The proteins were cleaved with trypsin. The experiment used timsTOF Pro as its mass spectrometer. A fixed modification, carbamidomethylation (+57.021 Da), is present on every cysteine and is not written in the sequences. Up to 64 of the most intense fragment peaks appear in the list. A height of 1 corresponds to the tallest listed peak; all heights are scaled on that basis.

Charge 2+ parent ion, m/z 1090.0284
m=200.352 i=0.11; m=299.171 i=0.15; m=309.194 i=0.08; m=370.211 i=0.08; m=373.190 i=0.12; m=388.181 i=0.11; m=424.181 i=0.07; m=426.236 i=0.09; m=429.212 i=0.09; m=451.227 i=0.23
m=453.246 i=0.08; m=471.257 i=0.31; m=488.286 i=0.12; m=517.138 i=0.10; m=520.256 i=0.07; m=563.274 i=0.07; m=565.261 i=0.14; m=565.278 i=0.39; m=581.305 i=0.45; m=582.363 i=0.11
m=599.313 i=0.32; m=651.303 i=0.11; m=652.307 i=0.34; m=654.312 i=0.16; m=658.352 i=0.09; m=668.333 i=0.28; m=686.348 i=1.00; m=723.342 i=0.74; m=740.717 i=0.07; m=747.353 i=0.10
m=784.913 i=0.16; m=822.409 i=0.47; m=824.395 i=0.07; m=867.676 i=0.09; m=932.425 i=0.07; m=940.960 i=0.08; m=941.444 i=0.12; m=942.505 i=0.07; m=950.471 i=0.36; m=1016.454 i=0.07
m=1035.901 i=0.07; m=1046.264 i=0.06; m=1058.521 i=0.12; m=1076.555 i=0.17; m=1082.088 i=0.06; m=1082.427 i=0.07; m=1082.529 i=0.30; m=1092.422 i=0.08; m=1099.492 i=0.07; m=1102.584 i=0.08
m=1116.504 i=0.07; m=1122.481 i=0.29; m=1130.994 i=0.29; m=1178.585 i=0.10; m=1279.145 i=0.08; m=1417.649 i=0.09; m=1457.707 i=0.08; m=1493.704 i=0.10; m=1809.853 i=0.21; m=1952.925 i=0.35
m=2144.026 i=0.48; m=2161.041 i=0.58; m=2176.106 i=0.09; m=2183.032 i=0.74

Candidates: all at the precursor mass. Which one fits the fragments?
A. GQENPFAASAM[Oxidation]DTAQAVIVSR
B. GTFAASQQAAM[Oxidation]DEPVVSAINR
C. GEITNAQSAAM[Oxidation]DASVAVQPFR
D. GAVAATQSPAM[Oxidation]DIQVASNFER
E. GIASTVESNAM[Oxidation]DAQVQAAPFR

D, namely GAVAATQSPAM[Oxidation]DIQVASNFER.

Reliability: 99%
Peak labels: 686.348 [b8], 723.342 [y6], 822.409 [y7], 581.305 [b7-H2O], 565.278 [y4], 950.471 [y8], 652.307 [y5], 599.313 [b7], 471.257 [b6], 668.333 [b8-H2O], 451.227 [y3], 1809.853 [y16], 654.312 [y11-H2O^2+], 299.171 [b4], 388.181 [int. ATQS], 747.353 [y13^2+], 1178.585 [y10], 1493.704 [y13], 658.352 [a8], 370.211 [b5], 940.960 [y17^2+], 453.246 [b6-H2O], 1099.492 [b12-NH3], 1116.504 [b12], 932.425 [y17-NH3^2+]